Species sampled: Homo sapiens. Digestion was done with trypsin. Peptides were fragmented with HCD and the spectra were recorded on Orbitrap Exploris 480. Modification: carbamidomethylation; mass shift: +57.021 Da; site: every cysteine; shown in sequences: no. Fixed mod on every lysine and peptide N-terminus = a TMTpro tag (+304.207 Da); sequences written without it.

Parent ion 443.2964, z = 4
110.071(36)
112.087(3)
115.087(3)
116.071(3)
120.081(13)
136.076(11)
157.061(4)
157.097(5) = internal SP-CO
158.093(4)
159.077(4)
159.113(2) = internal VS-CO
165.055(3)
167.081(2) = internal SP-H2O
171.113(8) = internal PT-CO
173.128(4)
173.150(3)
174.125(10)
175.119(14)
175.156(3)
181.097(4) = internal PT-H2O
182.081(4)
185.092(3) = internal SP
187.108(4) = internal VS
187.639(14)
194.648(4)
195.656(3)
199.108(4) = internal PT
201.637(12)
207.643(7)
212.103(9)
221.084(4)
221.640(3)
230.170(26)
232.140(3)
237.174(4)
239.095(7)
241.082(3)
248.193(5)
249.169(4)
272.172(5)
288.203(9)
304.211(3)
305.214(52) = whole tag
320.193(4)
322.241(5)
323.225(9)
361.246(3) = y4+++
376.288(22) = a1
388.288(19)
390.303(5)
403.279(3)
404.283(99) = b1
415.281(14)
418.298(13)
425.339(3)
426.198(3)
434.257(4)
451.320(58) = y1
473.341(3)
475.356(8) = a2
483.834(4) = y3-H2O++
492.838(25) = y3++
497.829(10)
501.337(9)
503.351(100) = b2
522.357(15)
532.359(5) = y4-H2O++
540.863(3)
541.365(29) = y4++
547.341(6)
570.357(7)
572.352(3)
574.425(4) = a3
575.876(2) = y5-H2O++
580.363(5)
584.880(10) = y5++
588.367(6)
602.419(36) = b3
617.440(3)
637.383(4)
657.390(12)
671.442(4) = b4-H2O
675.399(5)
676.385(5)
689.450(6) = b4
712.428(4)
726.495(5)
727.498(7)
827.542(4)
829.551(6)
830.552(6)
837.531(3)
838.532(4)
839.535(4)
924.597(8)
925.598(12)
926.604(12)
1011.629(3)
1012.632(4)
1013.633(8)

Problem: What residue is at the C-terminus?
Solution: Lysine, written K.

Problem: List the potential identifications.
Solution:
  VVVSPTKK (prob. 98%)

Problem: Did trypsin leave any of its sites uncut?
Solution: 1; cleavage was missed after K7.

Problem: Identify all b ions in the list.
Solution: b1, b2, b3 and b4.